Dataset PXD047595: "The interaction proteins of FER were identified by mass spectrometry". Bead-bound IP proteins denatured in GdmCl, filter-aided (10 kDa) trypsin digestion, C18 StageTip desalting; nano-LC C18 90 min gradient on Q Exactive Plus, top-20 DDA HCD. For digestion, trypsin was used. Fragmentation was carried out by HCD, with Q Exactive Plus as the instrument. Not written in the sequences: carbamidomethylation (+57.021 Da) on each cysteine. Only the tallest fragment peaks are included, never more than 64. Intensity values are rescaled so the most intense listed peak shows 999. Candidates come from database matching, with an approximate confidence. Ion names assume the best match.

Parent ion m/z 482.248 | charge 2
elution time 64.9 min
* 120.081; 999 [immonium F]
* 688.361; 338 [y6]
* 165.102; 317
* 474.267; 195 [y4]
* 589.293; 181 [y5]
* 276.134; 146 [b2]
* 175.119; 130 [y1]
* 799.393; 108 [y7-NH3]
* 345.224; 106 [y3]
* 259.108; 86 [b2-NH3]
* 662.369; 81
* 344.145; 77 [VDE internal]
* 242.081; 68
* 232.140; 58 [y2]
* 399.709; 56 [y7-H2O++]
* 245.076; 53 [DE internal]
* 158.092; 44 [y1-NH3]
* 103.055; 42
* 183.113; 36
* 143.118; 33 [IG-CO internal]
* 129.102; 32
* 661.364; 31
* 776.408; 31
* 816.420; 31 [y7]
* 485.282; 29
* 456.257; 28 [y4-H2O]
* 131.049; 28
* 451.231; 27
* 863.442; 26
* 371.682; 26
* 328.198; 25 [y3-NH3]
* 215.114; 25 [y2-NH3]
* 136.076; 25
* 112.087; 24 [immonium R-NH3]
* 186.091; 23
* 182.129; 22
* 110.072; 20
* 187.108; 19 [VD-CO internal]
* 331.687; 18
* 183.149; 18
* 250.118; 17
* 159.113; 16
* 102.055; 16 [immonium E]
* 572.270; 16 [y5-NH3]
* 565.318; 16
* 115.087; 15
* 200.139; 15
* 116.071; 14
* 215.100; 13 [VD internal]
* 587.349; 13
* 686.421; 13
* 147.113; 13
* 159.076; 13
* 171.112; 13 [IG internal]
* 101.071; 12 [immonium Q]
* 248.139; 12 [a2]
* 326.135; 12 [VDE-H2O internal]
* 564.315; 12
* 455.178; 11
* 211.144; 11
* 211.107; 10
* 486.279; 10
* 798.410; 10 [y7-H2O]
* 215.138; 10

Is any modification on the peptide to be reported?
Negative.

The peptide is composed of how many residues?
The peptide is 8 residues long.

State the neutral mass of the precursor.
By the relation M = (m/z − 1.00728) × 2, M is 962.481 Da.

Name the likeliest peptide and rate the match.
FQVDEIGR (almost certain)

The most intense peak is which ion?
Ion: immonium F. m/z: 120.081. Corresponds to the immonium ion of phenylalanine.

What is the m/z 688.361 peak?
That's y6 at m/z 688.361, in other words the last 6 residues (VDEIGR), charge 1+.